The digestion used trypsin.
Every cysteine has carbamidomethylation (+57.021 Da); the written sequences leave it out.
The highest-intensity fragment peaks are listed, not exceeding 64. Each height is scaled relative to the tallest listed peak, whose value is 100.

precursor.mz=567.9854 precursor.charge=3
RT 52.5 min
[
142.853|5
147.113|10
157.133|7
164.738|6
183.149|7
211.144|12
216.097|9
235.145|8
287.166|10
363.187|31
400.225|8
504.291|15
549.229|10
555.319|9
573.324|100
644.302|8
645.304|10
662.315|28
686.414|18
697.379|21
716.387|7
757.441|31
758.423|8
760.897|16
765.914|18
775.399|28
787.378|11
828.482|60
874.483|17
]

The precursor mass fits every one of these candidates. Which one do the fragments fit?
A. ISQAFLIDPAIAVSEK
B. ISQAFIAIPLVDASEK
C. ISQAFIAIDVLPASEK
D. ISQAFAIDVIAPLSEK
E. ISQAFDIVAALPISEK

E: ISQAFDIVAALPISEK.

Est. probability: 0.99
Annotation: 573.324 y5, 828.482 y8, 363.187 y3, 757.441 y7, 775.399 b7, 662.315 b6, 686.414 y6, 874.483 b8, 211.144 internal-LP, 147.113 y1, 287.166 y5^2, 555.319 y5-H2O, 216.097 internal-SQ, 400.225 b4, 644.302 b6-H2O, 183.149 internal-LP-CO